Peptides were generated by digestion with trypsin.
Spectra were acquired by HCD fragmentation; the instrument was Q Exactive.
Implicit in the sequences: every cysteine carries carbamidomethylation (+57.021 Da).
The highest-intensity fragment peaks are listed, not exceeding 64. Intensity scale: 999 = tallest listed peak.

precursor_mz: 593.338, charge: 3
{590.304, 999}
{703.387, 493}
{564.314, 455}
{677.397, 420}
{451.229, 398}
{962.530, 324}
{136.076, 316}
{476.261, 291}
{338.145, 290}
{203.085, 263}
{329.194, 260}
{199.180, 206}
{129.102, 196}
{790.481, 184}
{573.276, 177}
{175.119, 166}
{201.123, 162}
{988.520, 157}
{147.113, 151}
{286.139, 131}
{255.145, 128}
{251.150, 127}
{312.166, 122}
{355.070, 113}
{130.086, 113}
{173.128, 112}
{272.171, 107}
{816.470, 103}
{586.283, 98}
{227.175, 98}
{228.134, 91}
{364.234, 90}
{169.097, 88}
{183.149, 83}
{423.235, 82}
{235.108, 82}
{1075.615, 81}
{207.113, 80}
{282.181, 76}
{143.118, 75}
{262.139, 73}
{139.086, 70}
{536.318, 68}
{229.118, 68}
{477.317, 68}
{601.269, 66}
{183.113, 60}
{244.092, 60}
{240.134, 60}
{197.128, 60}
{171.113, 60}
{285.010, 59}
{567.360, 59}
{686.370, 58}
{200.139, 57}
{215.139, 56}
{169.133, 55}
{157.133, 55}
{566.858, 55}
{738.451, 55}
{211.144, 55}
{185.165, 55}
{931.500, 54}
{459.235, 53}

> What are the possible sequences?
AEHLILLGDLINFGPR
Assignment confidence: confident, 99%
Other contenders: none close

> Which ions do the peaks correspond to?
- 143.118: LG-CO internal
- 171.113: LG internal
- 175.119: y1
- 199.180: LI-CO internal
- 200.139: IN-CO internal
- 201.123: DL-CO internal
- 227.175: LI internal
- 228.134: IN internal
- 229.118: DL internal
- 251.150: HL internal
- 255.145: y2-NH3
- 272.171: y2
- 286.139: LGD internal
- 312.166: y3-NH3
- 329.194: y3
- 338.145: b3
- 364.234: HLI internal
- 423.235: a4
- 451.229: b4
- 459.235: y4-NH3
- 476.261: y4
- 477.317: HLIL internal
- 536.318: a5
- 564.314: b5
- 573.276: y5-NH3
- 590.304: y5
- 677.397: b6
- 703.387: y6
- 790.481: b7
- 816.470: y7
- 931.500: y8
- 962.530: b9
- 988.520: y9
- 1075.615: b10

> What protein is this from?
Phosphoesterase (yfcE, B6EHJ2), residues 37 to 52.

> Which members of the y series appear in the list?
y1, y2, y3, y4, y5, y6, y7, y8 and y9.

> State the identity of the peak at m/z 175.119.
m/z 175.119 is due to y1, that is, the last residue (R), charge 1+.